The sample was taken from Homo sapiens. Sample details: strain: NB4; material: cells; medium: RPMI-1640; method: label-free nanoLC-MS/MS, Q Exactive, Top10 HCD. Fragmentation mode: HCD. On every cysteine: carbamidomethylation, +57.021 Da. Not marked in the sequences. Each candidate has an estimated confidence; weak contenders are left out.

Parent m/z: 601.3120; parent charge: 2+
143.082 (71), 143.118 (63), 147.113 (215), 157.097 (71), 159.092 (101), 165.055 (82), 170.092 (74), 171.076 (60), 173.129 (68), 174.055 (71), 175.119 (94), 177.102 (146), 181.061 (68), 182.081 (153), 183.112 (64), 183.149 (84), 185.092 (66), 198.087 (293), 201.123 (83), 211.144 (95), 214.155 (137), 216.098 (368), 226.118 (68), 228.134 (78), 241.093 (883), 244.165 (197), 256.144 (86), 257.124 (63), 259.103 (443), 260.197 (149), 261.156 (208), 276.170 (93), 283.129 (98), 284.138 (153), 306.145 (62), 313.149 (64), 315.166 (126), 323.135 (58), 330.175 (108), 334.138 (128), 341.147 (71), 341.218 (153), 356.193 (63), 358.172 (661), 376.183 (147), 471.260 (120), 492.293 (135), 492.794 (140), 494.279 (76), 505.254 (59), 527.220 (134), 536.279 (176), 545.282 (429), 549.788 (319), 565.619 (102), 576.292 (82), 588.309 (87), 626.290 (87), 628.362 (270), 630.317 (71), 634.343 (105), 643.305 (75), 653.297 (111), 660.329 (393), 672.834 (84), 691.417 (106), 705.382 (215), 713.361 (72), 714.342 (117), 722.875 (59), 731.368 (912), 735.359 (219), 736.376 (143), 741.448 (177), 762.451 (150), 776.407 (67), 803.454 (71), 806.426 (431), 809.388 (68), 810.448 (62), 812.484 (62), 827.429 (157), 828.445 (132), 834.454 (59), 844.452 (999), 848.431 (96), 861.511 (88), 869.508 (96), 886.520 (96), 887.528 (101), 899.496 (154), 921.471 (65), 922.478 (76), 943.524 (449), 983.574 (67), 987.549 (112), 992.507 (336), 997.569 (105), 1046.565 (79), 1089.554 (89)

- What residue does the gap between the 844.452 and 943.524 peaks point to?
  The gap comes to 99.072. The residue that fits is valine (V), residue mass 99.068.

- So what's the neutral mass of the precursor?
  From (m/z − 1.00728) × 2 we get 1200.609 Da.

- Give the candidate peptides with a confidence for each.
  (carb)-SQVLANGLDNK, high

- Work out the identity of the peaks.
  147.11 -> y1; 241.09 -> b2-H2O; 259.10 -> b2; 261.16 -> y2; 330.18 -> a3; 341.15 -> b3-NH3; 341.22 -> int(QVL); 356.19 -> int(LANG); 358.17 -> b3; 376.18 -> y3; 471.26 -> b4; 643.31 -> y6-NH3; 660.33 -> y6; 713.36 -> b7; 714.34 -> y7-NH3; 731.37 -> y7; 827.43 -> y8-NH3; 844.45 -> y8; 943.52 -> y9